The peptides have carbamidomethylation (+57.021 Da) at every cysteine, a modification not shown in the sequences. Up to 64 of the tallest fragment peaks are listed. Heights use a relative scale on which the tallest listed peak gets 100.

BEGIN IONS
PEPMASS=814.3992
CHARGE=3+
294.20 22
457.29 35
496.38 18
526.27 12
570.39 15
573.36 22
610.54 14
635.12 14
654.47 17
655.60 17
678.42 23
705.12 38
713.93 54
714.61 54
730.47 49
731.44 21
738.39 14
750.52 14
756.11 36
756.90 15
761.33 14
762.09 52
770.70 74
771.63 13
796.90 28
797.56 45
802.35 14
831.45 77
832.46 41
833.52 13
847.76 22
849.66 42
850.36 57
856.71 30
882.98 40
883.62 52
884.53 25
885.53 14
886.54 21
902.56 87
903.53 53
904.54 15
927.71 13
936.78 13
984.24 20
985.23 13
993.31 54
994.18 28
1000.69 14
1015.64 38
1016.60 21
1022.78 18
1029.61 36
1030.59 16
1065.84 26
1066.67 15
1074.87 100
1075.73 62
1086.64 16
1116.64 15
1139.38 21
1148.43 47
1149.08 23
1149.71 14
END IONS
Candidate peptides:
* SAPAAGAKPSTATDEAIATCLYFK (firm)
Bond coverage: 13 of 23 | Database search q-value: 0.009 | Protein match: Uncharacterized protein (CHLRE_01g028850v5, A8HQC6) | Species: Chlamydomonas reinhardtii | Cleavage: one end was not made by the enzyme | Order taken from the database: S1-A5, G6-A7, P9-S10, T11-E15
Assigned peaks:
mz,ion
294.20,y_2
457.29,y_3
570.39,y_4
730.47,y_5
831.45,y_6
902.56,y_7
1015.64,y_8
1086.64,y_9
802.35,y_14^2
1022.78,y_19^2
526.27,b_7
654.47,b_8
678.42,b_15^2
713.93,b_16^2
770.70,b_17^2
856.71,b_19^2
936.78,b_20^2
993.31,b_21^2
1074.87,b_22^2
1148.43,b_23^2
847.76,b_19-H2O^2
927.71,b_20-H2O^2
984.24,b_21-H2O^2
1065.84,b_22-H2O^2
1139.38,b_23-H2O^2
731.44,y_5 M+1
832.46,y_6 M+1
903.53,y_7 M+1
1016.60,y_8 M+1

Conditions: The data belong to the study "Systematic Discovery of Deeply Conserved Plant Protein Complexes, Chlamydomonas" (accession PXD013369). The sample was taken from Chlamydomonas reinhardtii. Sample conditions: run type: fraction series; strain: UTEX 2337 (cell wall-less); material: whole cells; extract: nuclear extract (CelLytic PN kit); method: size exclusion fractionation (BioSep-SEC-s4000), Orbitrap Fusion; fraction: 34. The protease used was trypsin. The fragment scans are low resolution (about ±0.5 m/z).